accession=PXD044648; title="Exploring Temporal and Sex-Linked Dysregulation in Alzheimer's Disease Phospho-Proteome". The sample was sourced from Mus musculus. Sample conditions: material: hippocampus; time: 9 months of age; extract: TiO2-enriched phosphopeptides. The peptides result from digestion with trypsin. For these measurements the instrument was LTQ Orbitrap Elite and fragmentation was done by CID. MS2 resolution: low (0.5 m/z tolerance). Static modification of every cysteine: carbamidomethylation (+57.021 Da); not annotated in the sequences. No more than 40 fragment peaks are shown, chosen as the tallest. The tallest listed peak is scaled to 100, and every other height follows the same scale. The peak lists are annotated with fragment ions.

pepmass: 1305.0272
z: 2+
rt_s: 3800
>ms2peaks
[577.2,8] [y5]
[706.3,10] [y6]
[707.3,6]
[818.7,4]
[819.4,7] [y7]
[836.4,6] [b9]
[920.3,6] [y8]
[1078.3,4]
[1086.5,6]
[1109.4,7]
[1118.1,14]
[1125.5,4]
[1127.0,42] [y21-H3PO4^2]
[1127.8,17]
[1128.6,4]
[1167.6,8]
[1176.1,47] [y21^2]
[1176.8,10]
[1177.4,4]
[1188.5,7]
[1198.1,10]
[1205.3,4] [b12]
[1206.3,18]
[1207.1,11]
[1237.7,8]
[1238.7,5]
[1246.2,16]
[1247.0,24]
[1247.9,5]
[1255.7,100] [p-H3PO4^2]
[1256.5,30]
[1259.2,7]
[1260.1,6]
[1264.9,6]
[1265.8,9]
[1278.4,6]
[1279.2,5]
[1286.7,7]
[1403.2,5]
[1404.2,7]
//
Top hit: GSLPPAALESS[Phospho]DS[Phospho]TNTTIEDEDAK with an M+1 precursor
Conf.: very low, 15%
Runners-up: GSLPPAALES[Phospho]SDS[Phospho]TNTTIEDEDAK with an M+1 precursor [very low, 15%]; GSLPPAALESS[Phospho]DST[Phospho]NTTIEDEDAK with an M+1 precursor [very low, 10%]; GSLPPAALES[Phospho]S[Phospho]DSTNTTIEDEDAK with an M+1 precursor [very low, 10%]
The site of the modification is ambiguous.